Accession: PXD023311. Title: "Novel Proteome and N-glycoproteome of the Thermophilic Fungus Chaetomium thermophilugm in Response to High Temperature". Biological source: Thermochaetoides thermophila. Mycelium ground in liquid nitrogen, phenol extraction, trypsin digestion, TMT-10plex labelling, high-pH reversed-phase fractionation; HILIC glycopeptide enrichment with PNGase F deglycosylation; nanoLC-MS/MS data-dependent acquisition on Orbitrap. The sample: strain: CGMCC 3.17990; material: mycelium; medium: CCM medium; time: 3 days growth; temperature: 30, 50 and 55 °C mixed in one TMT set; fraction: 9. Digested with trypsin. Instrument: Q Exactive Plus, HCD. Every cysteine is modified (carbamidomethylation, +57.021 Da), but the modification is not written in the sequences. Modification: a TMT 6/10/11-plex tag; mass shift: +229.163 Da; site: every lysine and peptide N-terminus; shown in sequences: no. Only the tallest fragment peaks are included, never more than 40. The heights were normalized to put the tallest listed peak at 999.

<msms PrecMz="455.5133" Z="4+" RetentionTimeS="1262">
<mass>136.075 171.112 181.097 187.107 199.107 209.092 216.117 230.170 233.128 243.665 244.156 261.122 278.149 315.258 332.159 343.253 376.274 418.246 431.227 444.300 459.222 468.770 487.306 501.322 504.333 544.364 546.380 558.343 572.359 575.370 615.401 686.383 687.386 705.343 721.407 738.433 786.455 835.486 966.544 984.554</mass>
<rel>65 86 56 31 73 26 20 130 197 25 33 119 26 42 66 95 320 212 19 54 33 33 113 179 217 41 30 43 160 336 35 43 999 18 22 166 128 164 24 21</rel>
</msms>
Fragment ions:
376.274	y1 +K
504.333	y2 +Q
575.370	y3 +A
738.433	y4 +Y
835.486	y5 +P
418.246	y5^2+
468.770	y6^2+ +T
343.253	b1 +I
444.300	b2 +T
501.322	b3 +G
572.359	b4 +A
687.386	b5 +D
786.455	b6 +V
984.554	b8 +PT
487.306	y2-17
244.156	y2-17^2+
558.343	y3-17
721.407	y4-17
966.544	b8-18
315.258	a1
544.364	a4
171.112	internal-PT-28
181.097	internal-PT-18
199.107	internal-PT
233.128	internal-PY-28
261.122	internal-PY
332.159	internal-PYA
459.222	internal-PTPY
136.075	immonium Y
230.170	tag ion
Peptide call: ITGADVPTPYAQK - very strong
Chemical formula: C77[13C]8H137N17[15N]2O24
Calculated monoisotopic mass: 1818.0293 Da
Cleavages seen: 12 of 12
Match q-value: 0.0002
Protein match: Pyruvate dehydrogenase E1 component subunit beta, mitochondrial (CTHT_0006350, G0RYE0)
Measured neutral mass: 1818.024 Da